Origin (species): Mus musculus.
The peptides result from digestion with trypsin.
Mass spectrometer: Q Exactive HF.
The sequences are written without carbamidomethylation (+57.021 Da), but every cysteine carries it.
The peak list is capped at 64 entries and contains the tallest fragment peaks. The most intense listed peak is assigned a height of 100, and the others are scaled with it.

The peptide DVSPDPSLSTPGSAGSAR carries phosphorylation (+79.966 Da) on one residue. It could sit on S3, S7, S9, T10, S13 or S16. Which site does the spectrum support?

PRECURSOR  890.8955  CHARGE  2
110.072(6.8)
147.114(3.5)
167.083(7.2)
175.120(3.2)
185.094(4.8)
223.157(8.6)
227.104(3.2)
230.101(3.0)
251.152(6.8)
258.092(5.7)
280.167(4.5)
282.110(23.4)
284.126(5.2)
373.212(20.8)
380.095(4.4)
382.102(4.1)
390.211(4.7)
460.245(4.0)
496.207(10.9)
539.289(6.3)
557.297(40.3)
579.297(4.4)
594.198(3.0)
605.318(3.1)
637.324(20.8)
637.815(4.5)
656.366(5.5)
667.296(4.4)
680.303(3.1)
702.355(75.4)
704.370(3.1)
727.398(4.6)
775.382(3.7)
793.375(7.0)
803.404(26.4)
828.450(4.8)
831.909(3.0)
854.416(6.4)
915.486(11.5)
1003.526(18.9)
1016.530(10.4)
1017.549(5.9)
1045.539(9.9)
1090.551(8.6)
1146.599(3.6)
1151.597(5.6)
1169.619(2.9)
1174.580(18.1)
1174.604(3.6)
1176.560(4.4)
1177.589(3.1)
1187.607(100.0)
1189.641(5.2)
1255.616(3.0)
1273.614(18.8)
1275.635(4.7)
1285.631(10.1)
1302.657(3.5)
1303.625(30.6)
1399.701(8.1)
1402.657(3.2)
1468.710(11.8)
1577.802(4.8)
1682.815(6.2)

Checked against y12 at 1090.551, y13 at 1187.607 and y15 at 1399.701: S3 fits, no fit for S7. Looking at y11 at 1003.526, y12 at 1090.551 and y13 at 1187.607, the match is with S3, not with S9. The observation of y9 at 803.404, y11 at 1003.526 and y13 at 1187.607 is consistent with S3 and inconsistent with T10. The answer is S3, corresponding to DVS(+79.97)PDPSLSTPGSAGSAR.

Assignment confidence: 0.99
Assignments:
y1 175.120
y4 390.211
y8 702.355
y9 803.404
y11 1003.526
y12 1090.551
y13 1187.607
y15 1399.701
b3 382.102
y16-H3PO4 1468.710
b3-H3PO4 284.126
b5-H3PO4 496.207
b8-H3PO4 793.375
int PS-H2O 167.083
int PS 185.094